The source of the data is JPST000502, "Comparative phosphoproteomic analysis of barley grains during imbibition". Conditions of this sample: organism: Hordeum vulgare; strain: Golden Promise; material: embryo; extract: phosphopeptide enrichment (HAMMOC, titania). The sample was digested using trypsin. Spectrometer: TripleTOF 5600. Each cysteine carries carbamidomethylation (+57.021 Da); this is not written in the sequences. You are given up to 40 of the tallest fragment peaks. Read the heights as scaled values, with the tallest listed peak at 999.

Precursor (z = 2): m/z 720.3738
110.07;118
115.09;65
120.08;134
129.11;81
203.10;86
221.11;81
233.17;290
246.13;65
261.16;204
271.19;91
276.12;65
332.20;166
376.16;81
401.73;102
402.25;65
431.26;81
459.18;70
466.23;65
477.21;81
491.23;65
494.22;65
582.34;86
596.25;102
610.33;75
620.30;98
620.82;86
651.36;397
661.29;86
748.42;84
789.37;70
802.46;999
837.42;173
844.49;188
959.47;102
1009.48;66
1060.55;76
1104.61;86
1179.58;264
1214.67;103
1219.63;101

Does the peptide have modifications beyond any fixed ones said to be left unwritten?
No, nothing to report.

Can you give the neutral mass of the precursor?
That works out to 1438.733 Da: (m/z − 1.00728) × 2.

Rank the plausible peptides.
FLAVKPSTPYDTT
Conf.: firm
Competing matches: none

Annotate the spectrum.
- 120.08: F immonium
- 203.10: y2-H2O
- 221.11: y2
- 233.17: a2
- 261.16: b2
- 332.20: b3
- 596.25: y5
- 610.33: b11(2+)
- 844.49: b8
- 1009.48: y9
- 1104.61: b10
- 1179.58: y11
- 1219.63: b11